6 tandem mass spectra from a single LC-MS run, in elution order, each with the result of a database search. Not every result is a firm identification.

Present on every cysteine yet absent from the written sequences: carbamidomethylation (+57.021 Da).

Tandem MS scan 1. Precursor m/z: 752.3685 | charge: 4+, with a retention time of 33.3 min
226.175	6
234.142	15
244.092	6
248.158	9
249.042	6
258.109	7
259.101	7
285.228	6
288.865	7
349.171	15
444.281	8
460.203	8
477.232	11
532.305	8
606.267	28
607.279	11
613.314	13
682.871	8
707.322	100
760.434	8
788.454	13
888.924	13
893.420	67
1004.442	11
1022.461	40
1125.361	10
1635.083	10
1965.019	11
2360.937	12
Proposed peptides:
1. EAKVQWKVDNALQSGNSQESVTEQDSK picked at isotope +1	90%
Identified fragments:
226.175	6	none
234.142	15	y2
244.092	6	int. QD
248.158	9	none
249.042	6	none
258.109	7	int. QE
259.101	7	int. SGN
285.228	6	none
288.865	7	none
349.171	15	y3
444.281	8	none
460.203	8	y4-NH3
477.232	11	y4
532.305	8	none
606.267	28	y5
607.279	11	none
613.314	13	none
682.871	8	b12-H2O++
707.322	100	y6
760.434	8	none
788.454	13	none
888.924	13	none
893.420	67	y8
1004.442	11	y9-H2O
1022.461	40	y9
1125.361	10	none
1635.083	10	none
1965.019	11	none
2360.937	12	none

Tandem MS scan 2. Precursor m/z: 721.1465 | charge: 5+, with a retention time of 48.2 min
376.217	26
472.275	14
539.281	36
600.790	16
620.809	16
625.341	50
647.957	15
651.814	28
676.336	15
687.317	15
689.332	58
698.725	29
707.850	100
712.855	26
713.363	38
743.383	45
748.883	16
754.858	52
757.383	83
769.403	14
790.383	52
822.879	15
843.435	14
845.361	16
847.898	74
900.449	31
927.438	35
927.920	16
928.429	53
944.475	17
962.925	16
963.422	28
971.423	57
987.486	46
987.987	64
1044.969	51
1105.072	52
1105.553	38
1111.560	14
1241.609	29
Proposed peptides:
1. LTVDKSRWQEGNVFSCSVMHEALHNHYTQK	25%
2. LTVDKSRWQQGN[Deamidated]VFSCSVMHEALHNHYTQK	25%
3. LTVDKSRWQQ[Deamidated]GNVFSCSVMHEALHNHYTQK	25%
4. LTVDKSRWQ[Deamidated]QGNVFSCSVMHEALHNHYTQK	20%
Identified fragments for the first candidate:
376.217	26	y3
472.275	14	none
539.281	36	y4
600.790	16	none
620.809	16	y10++
625.341	50	none
647.957	15	y16+++
651.814	28	none
676.336	15	y5
687.317	15	none
689.332	58	y11++
698.725	29	none
707.850	100	b12++
712.855	26	none
713.363	38	none
743.383	45	none
748.883	16	b13-NH3++
754.858	52	y12++
757.383	83	b13++
769.403	14	none
790.383	52	y6
822.879	15	none
843.435	14	none
845.361	16	none
847.898	74	y14++
900.449	31	none
927.438	35	y7
927.920	16	y15++
928.429	53	none
944.475	17	none
962.925	16	y16-NH3++
963.422	28	y16-NH3++ 13C
971.423	57	y16++
987.486	46	none
987.987	64	none
1044.969	51	y17++
1105.072	52	none
1105.553	38	none
1111.560	14	y9
1241.609	29	none

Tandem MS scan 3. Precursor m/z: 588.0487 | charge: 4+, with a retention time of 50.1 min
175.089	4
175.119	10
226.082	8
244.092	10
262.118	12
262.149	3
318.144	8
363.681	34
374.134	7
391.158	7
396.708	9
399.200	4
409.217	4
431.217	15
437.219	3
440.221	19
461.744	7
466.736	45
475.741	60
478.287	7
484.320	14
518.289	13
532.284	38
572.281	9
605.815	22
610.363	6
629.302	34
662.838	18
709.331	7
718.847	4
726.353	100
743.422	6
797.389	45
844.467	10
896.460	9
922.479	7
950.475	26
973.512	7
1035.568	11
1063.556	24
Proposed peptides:
1. LRAHGQESAIFNEVAPGYFSR	99%
Precursor mass error: -0.2 ppm; Protein's organism: Homo sapiens
Identified fragments:
175.089	4	none
175.119	10	y1
226.082	8	int. NE-H2O
244.092	10	int. NE
262.118	12	int. FN
262.149	3	y2
318.144	8	int. PGY
363.681	34	y6++
374.134	7	none
391.158	7	int. FNE
396.708	9	b7++
399.200	4	y7++
409.217	4	y3
431.217	15	b8-H2O++
437.219	3	none
440.221	19	b8++
461.744	7	none
466.736	45	b9-H2O++
475.741	60	b9++
478.287	7	b4
484.320	14	none
518.289	13	none
532.284	38	b10++
572.281	9	y4
605.815	22	b11++
610.363	6	none
629.302	34	y5
662.838	18	b12++
709.331	7	y6-NH3
718.847	4	b13-NH3++
726.353	100	y6
743.422	6	none
797.389	45	y7
844.467	10	none
896.460	9	y8
922.479	7	a9
950.475	26	b9
973.512	7	none
1035.568	11	a10
1063.556	24	b10

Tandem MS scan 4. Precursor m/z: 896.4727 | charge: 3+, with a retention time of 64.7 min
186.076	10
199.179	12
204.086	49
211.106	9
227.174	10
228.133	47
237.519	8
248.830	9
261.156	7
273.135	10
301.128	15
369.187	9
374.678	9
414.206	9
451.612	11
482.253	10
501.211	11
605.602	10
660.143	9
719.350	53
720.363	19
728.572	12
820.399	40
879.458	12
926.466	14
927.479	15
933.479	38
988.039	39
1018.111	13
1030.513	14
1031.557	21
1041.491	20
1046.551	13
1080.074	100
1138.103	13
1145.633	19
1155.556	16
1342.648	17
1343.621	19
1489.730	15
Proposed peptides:
1. LNWNPSPSPVTGYKVILTPMTAGSR picked at isotope +1	90%
Protein's organism: Homo sapiens
Identified fragments:
186.076	10	none
199.179	12	int. IL-CO
204.086	49	none
211.106	9	b2-NH3
227.174	10	int. IL
228.133	47	b2
237.519	8	none
248.830	9	none
261.156	7	none
273.135	10	int. NW-CO
301.128	15	int. NW
369.187	9	none
374.678	9	none
414.206	9	b3
451.612	11	none
482.253	10	none
501.211	11	none
605.602	10	none
660.143	9	none
719.350	53	y7
720.363	19	none
728.572	12	none
820.399	40	y8
879.458	12	none
926.466	14	none
927.479	15	none
933.479	38	y9
988.039	39	y19++
1018.111	13	none
1030.513	14	none
1031.557	21	y20++
1041.491	20	none
1046.551	13	y10
1080.074	100	y21++
1138.103	13	none
1145.633	19	y11
1155.556	16	none
1342.648	17	none
1343.621	19	none
1489.730	15	none

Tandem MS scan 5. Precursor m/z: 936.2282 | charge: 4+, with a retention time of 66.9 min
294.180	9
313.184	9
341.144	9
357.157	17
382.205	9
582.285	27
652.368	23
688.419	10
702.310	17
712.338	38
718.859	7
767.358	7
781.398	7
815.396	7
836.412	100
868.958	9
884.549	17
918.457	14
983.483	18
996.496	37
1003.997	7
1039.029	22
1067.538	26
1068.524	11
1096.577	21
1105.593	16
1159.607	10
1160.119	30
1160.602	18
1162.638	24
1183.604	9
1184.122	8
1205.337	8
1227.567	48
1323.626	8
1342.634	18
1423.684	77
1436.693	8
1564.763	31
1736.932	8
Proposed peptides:
1. LQAQSLLPAVCHHPALPQDLQPVCASQEASSIFK picked at isotope +1	90%
Protein's organism: Homo sapiens
Identified fragments:
294.180	9	y2
313.184	9	b3
341.144	9	int. PQD
357.157	17	int. PVC
382.205	9	y7-H2O++
582.285	27	int. PQDLQ
652.368	23	y6
688.419	10	none
702.310	17	int. PAVCHH
712.338	38	y13++
718.859	7	none
767.358	7	y14-H2O++
781.398	7	y7
815.396	7	none
836.412	100	none
868.958	9	b16++
884.549	17	none
918.457	14	none
983.483	18	none
996.496	37	y9
1003.997	7	none
1039.029	22	b19++
1067.538	26	y10
1068.524	11	none
1096.577	21	none
1105.593	16	none
1159.607	10	b21++
1160.119	30	b21++ 13C
1160.602	18	none
1162.638	24	none
1183.604	9	none
1184.122	8	none
1205.337	8	none
1227.567	48	y11
1323.626	8	none
1342.634	18	none
1423.684	77	y13
1436.693	8	y26-H2O++
1564.763	31	none
1736.932	8	b16

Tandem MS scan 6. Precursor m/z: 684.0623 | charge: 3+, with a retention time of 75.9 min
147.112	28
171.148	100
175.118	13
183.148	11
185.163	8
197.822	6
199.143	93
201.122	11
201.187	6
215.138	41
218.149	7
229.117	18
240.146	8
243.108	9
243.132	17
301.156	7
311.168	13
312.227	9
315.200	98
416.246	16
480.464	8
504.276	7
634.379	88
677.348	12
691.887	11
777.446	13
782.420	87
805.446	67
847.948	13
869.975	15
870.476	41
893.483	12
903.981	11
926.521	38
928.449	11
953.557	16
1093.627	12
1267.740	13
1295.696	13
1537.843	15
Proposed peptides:
1. VVLEGGIDPILRGLMATPAK	90%
Precursor mass error: -0.3 ppm; Protein's organism: Homo sapiens
Identified fragments:
147.112	28	y1
171.148	100	a2
175.118	13	none
183.148	11	none
185.163	8	none
197.822	6	none
199.143	93	b2
201.122	11	y2-NH3
201.187	6	none
215.138	41	int. LE-CO
218.149	7	y2
229.117	18	int. ID
240.146	8	none
243.108	9	none
243.132	17	int. LE
301.156	7	y6-NH3++
311.168	13	none
312.227	9	b3
315.200	98	y3
416.246	16	y4
480.464	8	none
504.276	7	none
634.379	88	y12++
677.348	12	none
691.887	11	y13++
777.446	13	none
782.420	87	none
805.446	67	y16++
847.948	13	none
869.975	15	y17++
870.476	41	none
893.483	12	none
903.981	11	none
926.521	38	y18++
928.449	11	none
953.557	16	none
1093.627	12	none
1267.740	13	y12
1295.696	13	none
1537.843	15	none

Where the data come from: Taxon: Homo sapiens. Sample details: material: urine; method: MStern blot, Q Exactive, 75 min gradient, DDA. The proteins were cleaved with trypsin. Ions fragmented via HCD.